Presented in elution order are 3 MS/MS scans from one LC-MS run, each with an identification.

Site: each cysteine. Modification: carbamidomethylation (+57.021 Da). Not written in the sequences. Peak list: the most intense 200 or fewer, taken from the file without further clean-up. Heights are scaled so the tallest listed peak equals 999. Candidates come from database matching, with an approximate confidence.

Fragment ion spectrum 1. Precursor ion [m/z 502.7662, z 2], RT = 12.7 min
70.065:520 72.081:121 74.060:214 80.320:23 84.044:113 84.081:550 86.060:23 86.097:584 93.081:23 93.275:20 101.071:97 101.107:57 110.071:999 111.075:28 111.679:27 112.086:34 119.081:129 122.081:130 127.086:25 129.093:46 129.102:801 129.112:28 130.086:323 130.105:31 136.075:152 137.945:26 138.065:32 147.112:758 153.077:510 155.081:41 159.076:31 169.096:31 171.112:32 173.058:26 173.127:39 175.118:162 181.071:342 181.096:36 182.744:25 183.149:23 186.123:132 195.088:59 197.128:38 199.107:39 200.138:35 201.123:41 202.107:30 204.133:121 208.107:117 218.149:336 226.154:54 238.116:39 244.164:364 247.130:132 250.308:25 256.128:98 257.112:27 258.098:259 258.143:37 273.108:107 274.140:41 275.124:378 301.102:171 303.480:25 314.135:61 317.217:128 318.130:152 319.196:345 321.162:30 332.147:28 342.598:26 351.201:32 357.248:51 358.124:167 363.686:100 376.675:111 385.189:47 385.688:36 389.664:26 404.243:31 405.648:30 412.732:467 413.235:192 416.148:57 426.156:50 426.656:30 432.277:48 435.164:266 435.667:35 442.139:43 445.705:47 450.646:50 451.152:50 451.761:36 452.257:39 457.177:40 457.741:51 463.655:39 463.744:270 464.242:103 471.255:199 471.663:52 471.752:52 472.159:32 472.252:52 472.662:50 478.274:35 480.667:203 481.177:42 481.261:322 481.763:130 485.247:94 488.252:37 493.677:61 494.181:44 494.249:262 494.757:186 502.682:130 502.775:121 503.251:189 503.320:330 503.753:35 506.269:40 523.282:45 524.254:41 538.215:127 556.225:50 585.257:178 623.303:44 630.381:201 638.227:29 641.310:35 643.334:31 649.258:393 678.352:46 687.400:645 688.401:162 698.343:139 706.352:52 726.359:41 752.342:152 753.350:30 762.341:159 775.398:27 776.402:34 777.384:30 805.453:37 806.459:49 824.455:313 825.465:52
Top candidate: (carb)-HHGPTITAK
Probability: 0.99
Competing matches: none found
Protein match: Protein AMBP (AMBP, P02760)
Observed mass: 1003.518 Da
Order not fixed by the main ion series: P4-T5
Assigned peaks: 70.065 = imm(P), 74.060 = imm(T), 84.081 = imm(K-17), 86.097 = imm(L/I), 101.107 = imm(K), 110.071 = imm(H), 111.075 = imm(H) M+1, 127.086 = int. GP-28, 129.102 = y1-18, 130.086 = y1-17, 130.105 = y1-18 M+1, 147.112 = y1, 153.077 = a1, 155.081 = int. GP, 171.112 = int. PT-28, 181.071 = b1, 181.096 = int. PT-18, 195.088 = int. HG, 199.107 = int. PT, 200.138 = y2-18, 201.123 = y2-17, 218.149 = y2, 238.116 = int. GPT-18, 256.128 = int. GPT, 318.130 = b2, 319.196 = y3, 385.189 = b7-18^2, 385.688 = b7-18^2 M+1, 412.732 = y8^2, 413.235 = int. PTIT, 432.277 = y4, 494.249 = precursor-17^2, 630.381 = y6, 687.400 = y7, 688.401 = y7 M+1, 824.455 = y8, 825.465 = y8 M+1

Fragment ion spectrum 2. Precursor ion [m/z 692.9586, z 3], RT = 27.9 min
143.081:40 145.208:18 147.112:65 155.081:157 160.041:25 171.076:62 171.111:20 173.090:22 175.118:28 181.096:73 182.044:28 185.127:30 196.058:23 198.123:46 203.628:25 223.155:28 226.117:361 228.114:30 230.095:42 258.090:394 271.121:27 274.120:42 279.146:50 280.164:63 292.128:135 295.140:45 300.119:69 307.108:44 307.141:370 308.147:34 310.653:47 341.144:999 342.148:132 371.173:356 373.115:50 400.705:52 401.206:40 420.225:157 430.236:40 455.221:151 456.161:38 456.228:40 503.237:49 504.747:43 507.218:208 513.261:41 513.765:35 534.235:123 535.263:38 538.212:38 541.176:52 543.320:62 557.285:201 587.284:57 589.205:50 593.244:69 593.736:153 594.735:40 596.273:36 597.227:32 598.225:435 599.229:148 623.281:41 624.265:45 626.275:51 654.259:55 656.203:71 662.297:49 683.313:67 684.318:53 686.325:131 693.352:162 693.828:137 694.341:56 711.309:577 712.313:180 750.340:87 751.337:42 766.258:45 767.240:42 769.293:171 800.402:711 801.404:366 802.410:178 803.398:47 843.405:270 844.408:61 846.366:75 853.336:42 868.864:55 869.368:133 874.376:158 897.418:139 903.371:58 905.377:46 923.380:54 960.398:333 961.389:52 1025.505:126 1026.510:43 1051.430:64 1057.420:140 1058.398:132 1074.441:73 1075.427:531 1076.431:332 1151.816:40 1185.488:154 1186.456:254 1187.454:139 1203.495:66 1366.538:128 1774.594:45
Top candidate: PGADPCLYQN(deam)GGCEHICK
Probability: 0.99
Competing matches: none found
Protein match: Pro-epidermal growth factor (EGF, P01133)
Observed mass: 2075.854 Da
Order not fixed by the main ion series: P1-G2, P5-C6, G12-C13
Assigned peaks: 147.112 = y1, 155.081 = b2, 198.123 = a3, 226.117 = b3, 230.095 = int. PC-28, 258.090 = int. PC, 274.120 = int. CL, 279.146 = y4^2, 292.128 = int. YQ, 307.141 = y2, 308.147 = y2 M+1, 341.144 = b4, 342.148 = b4 M+1, 371.173 = int. PCL, 373.115 = int. DPC, 420.225 = y3, 534.235 = int. PCLY, 538.212 = y9^2, 557.285 = y4, 593.244 = y10-18^2, 593.736 = y10-17^2, 598.225 = b6, 599.229 = b6 M+1, 662.297 = int. PCLYQ, 683.313 = a7, 684.318 = a7 M+1, 686.325 = y5, 711.309 = b7, 712.313 = b7 M+1, 868.864 = y14^2, 874.376 = b8, 903.371 = y7, 960.398 = y8, 1057.420 = y9-18, 1058.398 = y9-17, 1075.427 = y9, 1076.431 = y9 M+1, 1186.456 = y10-17, 1187.454 = y10-17 M+1, 1203.495 = y10, 1366.538 = y11

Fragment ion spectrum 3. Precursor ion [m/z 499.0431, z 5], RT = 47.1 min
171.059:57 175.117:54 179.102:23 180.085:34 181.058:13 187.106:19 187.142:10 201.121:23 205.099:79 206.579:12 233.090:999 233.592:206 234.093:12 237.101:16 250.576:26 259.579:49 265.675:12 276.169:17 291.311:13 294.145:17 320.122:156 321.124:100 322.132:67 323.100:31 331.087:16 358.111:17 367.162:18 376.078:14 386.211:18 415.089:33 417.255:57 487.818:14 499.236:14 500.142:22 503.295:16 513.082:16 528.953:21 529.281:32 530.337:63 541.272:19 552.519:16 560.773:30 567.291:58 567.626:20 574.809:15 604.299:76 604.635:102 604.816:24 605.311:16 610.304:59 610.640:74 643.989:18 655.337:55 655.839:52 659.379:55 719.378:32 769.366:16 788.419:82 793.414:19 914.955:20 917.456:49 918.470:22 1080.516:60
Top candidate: TMQDSVEDFKTKYEEEINKR picked at isotope +1
Probability: 0.90
Competing matches: none found
Protein match: Keratin, type II cytoskeletal 4 (KRT4, P19013)
Observed mass: 2490.179 Da (M+1 peak)
Order not fixed by the main ion series: T1-M2, Q3-V6, N18-K19
Assigned peaks: 175.117 = y1, 205.099 = a2, 233.090 = b2, 234.093 = b2 M+1, 265.675 = y4^2, 417.255 = y3, 528.953 = y12^3, 530.337 = y4, 567.291 = y13^3, 567.626 = y13^3 M+1, 604.816 = y9^2, 610.304 = y14^3, 610.640 = y14^3 M+1, 655.337 = y10^2, 655.839 = y10^2 M+1, 659.379 = y5, 719.378 = y11^2, 788.419 = y6, 914.955 = y14^2, 917.456 = y7, 1080.516 = y8

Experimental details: Sample species: Homo sapiens. The sample: material: urine; method: MStern blot, Q Exactive, 75 min gradient, DDA. The peptides result from digestion with trypsin. Note that fragmentation was by HCD.